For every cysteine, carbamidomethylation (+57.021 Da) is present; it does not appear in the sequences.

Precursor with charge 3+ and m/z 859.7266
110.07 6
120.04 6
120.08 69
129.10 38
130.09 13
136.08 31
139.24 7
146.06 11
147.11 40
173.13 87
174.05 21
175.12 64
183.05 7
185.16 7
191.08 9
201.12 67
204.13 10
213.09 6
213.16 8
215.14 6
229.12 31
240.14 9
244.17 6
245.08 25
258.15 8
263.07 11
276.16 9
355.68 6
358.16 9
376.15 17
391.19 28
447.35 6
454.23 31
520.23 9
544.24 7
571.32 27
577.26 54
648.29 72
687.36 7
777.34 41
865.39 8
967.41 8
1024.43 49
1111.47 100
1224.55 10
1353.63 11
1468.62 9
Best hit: SLIDM(+15.99)YSAVLDELSGW(+3.99)EAGETDR 90%
Modified residues: oxidation on M5 and oxidation to kynurenine on W16 | Formula: C109H169N27O43S | Mass error: -0.3 ppm | Cleavages seen: 12 of 22
Fragment matches:
ion	m/z
imm(Y)	136.08
a2	173.13
y1	175.12
int VL-28	185.16
b2	201.12
int VL	213.16
int ID	229.12
int SAV-18	240.14
int DE	245.08
int SAV	258.15
int DM(+15.99)	263.07
int LDE	358.16
y3	391.19
y4	520.23
y5	577.26
y6	648.29
y7	777.34
y8	967.41
y9	1024.43
y10	1111.47
y11	1224.55
b12	1353.63
y13	1468.62

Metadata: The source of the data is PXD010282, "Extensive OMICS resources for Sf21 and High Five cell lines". The study covers Spodoptera frugiperda and Trichoplusia ni. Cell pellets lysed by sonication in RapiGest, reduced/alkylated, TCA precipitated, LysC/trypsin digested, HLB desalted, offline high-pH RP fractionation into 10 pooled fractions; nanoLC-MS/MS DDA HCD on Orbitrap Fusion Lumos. Sample details: strain: Sf21; material: cells; extract: tryptic peptides, high pH reversed-phase prefractionated; method: MaxQuant Andromeda peak list, HCD FTMS. Digestion of the proteins employed trypsin. Peaks come from MaxQuant's processed lists, in which most multiply charged fragments are given as 1+.